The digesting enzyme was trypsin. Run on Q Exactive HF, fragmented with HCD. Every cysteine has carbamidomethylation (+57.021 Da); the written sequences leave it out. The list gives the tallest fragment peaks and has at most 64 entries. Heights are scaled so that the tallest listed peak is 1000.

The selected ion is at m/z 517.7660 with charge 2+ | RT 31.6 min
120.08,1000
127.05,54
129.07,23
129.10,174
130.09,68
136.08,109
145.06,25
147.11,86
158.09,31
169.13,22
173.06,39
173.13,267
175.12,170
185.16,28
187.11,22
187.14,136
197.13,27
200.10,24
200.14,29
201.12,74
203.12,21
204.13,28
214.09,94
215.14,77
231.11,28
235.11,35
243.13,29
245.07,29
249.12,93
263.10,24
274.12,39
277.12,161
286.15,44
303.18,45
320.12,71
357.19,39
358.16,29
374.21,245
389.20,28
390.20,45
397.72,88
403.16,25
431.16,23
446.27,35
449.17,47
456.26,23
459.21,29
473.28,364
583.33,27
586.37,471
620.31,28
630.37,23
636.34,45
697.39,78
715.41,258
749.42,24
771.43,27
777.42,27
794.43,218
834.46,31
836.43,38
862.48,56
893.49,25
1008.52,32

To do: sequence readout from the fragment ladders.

The precursor m/z of 517.7660 at charge 2+ translates to a neutral mass of 1033.517 Da.

y ions in order from the C-terminus, measured from water plus a proton (19.018):
y1 175.12: +156.10 = R
y2 303.18: +128.06 = Q
y3 374.21: +71.03 = A
y4 473.28: +99.07 = V
y5 586.37: +113.09 = L/I
y6 715.41: +129.04 = E
y7 862.48: +147.07 = F
From the last y ion to the intact peptide (MH+): 172.04 = possibly D + G (order not shown)

b series read N-terminus first; origin at a proton (1.007):
b2 173.06: +172.05 = possibly D + G (order not shown)
b3 320.12: +147.06 = F
b4 449.17: +129.05 = E

The steps fix <172.05>FELVAQR, where a mass stands for residues that they leave open. L stands for leucine or isoleucine, which have the same mass.

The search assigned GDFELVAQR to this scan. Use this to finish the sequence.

172.05: GD, 172.048 by calculation
Its calculated mass is 1033.519 Da, and the precursor gives 1033.517.

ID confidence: probable, 95%
Fragment ions: 120.08 = imm(F) | 145.06 = a2 | 158.09 = y1-NH3 | 173.06 = b2 | 175.12 = y1 | 200.10 = int(AQ) | 215.14 = int(EL-CO) | 235.11 = int(DF-CO) | 243.13 = int(EL) | 249.12 = int(FE-CO) | 263.10 = int(DF) | 277.12 = int(FE) | 286.15 = y2-NH3 | 303.18 = y2 | 320.12 = b3 | 357.19 = y3-NH3 | 374.21 = y3 | 431.16 = b4-H2O | 449.17 = b4 | 456.26 = y4-NH3 | 473.28 = y4 | 586.37 = y5 | 697.39 = y6-H2O | 715.41 = y6 | 862.48 = y7